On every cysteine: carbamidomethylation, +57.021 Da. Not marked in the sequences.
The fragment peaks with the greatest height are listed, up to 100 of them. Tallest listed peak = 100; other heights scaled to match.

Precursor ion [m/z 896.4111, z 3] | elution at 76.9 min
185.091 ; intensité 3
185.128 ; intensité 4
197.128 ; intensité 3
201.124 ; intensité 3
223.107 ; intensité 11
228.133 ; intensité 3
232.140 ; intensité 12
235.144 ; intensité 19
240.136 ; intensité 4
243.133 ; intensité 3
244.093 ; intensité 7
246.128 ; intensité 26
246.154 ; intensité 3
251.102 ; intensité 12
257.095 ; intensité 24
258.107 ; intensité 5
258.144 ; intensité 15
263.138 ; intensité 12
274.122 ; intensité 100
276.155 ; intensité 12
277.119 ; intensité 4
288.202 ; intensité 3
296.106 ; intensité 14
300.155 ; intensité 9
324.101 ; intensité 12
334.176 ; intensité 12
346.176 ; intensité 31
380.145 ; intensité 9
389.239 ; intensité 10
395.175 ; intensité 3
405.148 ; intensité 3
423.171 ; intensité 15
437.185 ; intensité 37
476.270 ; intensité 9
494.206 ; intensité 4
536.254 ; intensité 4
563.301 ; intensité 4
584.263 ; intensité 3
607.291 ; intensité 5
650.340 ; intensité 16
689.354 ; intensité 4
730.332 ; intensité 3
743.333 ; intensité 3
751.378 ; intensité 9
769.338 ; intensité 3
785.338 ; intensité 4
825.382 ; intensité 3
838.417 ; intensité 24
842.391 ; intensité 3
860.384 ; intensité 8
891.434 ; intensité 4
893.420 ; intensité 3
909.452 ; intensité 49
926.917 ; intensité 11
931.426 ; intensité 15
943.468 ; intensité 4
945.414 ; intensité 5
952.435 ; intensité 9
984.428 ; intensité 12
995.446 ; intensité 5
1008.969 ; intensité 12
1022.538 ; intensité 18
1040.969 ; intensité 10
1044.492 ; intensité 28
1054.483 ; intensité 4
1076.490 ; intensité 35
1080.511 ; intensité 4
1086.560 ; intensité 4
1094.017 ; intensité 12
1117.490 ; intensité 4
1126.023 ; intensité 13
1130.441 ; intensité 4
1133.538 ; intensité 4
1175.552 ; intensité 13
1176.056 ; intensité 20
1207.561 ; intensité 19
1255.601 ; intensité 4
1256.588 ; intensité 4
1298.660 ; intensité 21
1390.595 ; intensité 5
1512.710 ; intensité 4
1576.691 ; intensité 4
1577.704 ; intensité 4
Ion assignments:
ion	m/z
b2	274.122
y9	909.452
b3	437.185
y19++	1076.490
y19-CH4SO++	1044.492
a2	246.128
y8	838.417
y21-CH4SO++ isotope	1176.056
internal YV-CO	235.144
y21++	1207.561
y10	1022.538
y6	650.340
internal CYV	423.171
y2-H2O	258.144
internal CY-CO	296.106
y20++	1126.023
y21-CH4SO++	1175.552
y17++	984.428
internal YV	263.138
internal CY	324.101
y2	276.155
internal YVA	334.176
y18-CH4SO++	1008.969
y16++	926.917
y18++	1040.969
y3	389.239
y4	476.270
y17-CH4SO++	952.435
y7	751.378
internal ALD	300.155
internal EQ	258.107
b11	1390.595
b5	607.291
b4	536.254
y5	563.301
internal CYVA	494.206
y9-H2O	891.434
internal FE	277.119
internal AL	185.128
y14-CH4SO	1512.710
internal LE	243.133
internal SL	201.124
ID: LCYVALDFEQEM(+15.99)QIASTSSSLEK + a sodium ion in place of a proton (+21.982 Da) (site open) (very likely)
Species: Dreissena polymorpha
Precursor neutral mass: 2686.211 Da

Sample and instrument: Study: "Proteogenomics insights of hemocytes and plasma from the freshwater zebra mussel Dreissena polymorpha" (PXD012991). The sample analysed here came from Dreissena polymorpha. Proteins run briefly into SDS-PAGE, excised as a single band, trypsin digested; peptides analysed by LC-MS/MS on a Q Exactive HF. The peptides result from digestion with trypsin.